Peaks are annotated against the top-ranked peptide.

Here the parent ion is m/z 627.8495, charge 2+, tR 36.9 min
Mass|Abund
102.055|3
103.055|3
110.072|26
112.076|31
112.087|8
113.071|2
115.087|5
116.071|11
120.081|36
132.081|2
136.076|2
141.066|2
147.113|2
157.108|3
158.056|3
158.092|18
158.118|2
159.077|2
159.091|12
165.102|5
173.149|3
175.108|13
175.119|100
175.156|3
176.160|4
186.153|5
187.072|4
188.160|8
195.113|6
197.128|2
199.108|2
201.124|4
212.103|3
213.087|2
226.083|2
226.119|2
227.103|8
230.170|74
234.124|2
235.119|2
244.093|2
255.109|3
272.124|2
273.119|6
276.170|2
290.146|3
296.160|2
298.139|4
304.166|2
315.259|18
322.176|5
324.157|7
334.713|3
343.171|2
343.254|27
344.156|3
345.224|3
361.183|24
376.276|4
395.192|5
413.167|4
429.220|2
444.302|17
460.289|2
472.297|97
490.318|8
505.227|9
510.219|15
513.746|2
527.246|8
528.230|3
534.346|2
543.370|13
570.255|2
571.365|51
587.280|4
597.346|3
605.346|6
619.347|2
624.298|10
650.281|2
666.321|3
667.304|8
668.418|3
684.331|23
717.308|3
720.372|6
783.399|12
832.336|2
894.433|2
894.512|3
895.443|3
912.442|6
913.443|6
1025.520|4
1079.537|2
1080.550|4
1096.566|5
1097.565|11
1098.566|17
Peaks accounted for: 175.119 (y1 +R) | 290.146 (y2 +D) | 361.183 (y3 +A) | 587.280 (y5 +PE) | 684.331 (y6 +P) | 783.399 (y7 +V) | 912.442 (y8 +E) | 343.254 (b1 +[TMT6plex]-L) | 472.297 (b2 +E) | 571.365 (b3 +V) | 668.418 (b4 +P) | 894.512 (b6 +PE) | 157.108 (y1-18) | 158.092 (y1-17) | 273.119 (y2-17) | 343.171 (y3-18) | 344.156 (y3-17) | 570.255 (y5-17) | 666.321 (y6-18) | 667.304 (y6-17) | 894.433 (y8-18) | 315.259 (a1) | 444.302 (a2) | 543.370 (a3) | 159.077 (int. AD-28) | 187.072 (int. AD) | 195.113 (int. PP) | 197.128 (int. VP) | 199.108 (int. PE-28) | 227.103 (int. PE) | 298.139 (int. PEA) | 324.157 (int. PPE) | 395.192 (int. PPEA) | 413.167 (int. PEAD) | 510.219 (int. PPEAD) | 102.055 (imm. E) | 112.087 (imm. R-17) | 230.170 (tag ion) | 913.443 (y8 isotope)
Leading candidate: [TMT6plex]-LEVPPEADR, 99%
Theoretical neutral mass: 1253.6819 Da; Bond coverage: 7 of 8; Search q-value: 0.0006

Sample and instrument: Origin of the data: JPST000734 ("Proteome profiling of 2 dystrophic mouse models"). The specimen is from Mus musculus. Sample details: strain: C57BL/6 background; material: tibialis anterior muscle; health: mixed: healthy and Duchenne muscular dystrophy models; multiplexed genotypes: wild type, mdx, mdx52 (3 mice each); fraction: IEF fraction 23. Protein digestion was performed with trypsin. Setup: Q Exactive, HCD.